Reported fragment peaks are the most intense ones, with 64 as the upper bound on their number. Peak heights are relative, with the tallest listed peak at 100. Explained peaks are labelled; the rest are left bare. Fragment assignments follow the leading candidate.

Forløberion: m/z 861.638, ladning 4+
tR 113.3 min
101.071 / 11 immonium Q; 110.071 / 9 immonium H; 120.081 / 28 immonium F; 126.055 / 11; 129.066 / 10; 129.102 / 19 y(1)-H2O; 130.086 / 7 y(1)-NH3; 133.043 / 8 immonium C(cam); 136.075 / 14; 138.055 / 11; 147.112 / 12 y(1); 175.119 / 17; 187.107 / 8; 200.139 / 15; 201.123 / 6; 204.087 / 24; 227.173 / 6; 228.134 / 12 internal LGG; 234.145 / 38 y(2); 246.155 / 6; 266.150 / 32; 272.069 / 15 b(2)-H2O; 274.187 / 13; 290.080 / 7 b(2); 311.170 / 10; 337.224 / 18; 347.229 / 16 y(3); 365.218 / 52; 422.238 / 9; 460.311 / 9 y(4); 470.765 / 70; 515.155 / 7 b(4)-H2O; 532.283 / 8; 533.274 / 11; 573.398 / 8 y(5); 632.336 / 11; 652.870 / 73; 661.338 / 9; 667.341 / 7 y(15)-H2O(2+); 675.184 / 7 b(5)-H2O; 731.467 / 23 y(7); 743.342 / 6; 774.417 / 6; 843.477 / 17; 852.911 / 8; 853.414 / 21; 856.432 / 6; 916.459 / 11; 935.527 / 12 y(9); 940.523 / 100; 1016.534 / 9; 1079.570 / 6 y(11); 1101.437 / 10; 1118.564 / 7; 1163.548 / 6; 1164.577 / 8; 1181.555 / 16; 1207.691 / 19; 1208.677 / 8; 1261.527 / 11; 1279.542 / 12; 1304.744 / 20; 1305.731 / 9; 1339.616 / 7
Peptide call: EC(+57.02)ENC(+57.02)DC(+57.02)LQGFQLTHSLGGGTGSGM(+15.99)GTLLISK
How sure: 0.90
Mods: carbamidomethylation on C2, carbamidomethylation on C5, carbamidomethylation on C7 and oxidation on M25
Chemical formula: C140H227N41O52S4
Theoretical neutral mass: 3442.5262 Da
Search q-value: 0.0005
Protein match: Tubulin beta-3 chain (Tubb3, Q9ERD7)
Order not fixed by the main ion series: E1-C2, E3-T21, G22-S23, G24-M25, G26-T27

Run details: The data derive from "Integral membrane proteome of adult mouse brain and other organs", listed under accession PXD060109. The sample was sourced from Mus musculus. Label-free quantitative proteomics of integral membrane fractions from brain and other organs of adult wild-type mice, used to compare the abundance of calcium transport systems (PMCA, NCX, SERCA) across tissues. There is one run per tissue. Conditions of this sample: genotype: wild type; material: forebrain; extract: integral membrane fraction (carbonate-extracted); time: adult. Enzyme: trypsin.